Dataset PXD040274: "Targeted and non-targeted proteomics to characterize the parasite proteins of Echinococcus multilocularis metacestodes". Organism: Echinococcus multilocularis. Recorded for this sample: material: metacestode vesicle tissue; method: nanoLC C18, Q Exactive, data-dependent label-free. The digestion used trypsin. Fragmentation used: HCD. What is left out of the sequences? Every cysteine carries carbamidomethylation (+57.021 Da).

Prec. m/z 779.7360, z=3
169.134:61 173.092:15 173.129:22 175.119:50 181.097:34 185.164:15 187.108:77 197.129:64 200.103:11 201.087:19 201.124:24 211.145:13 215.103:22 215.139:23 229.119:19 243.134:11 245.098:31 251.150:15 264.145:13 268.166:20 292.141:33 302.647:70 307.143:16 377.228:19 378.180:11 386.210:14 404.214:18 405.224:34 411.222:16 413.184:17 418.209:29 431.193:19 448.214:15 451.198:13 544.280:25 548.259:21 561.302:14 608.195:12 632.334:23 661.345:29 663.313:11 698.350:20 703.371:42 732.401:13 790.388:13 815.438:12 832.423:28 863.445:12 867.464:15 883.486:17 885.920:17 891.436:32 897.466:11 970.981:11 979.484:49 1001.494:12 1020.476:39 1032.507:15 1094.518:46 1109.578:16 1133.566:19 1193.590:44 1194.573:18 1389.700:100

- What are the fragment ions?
  175.119 y1 +R, 181.097 y3++ +GE, 448.214 y4 +S, 561.302 y5 +L, 632.334 y6 +A, 703.371 y7 +A, 832.423 y8 +E, 979.484 y9 +F, 1094.518 y10 +D, 1193.590 y11 +V, 1389.700 y13 +PV, 897.466 y17++, 245.098 b2 +M[Oxidation]P, 431.193 b4 +SV, 544.280 b5 +I, 698.350 b7 +PG, 418.209 b8++ +H, 413.184 b4-H2O, 268.166 internal IPG, 292.141 internal PGH, 405.224 internal IPGH, 411.222 internal PVVD

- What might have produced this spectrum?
  M[Oxidation]PSVIPGHLPVVDFEAALSGER (high)

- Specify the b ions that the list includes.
  b2, b4, b5, b7 and b8.

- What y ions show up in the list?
  y1, y3, y4, y5, y6, y7, y8, y9, y10, y11, y13 and y17.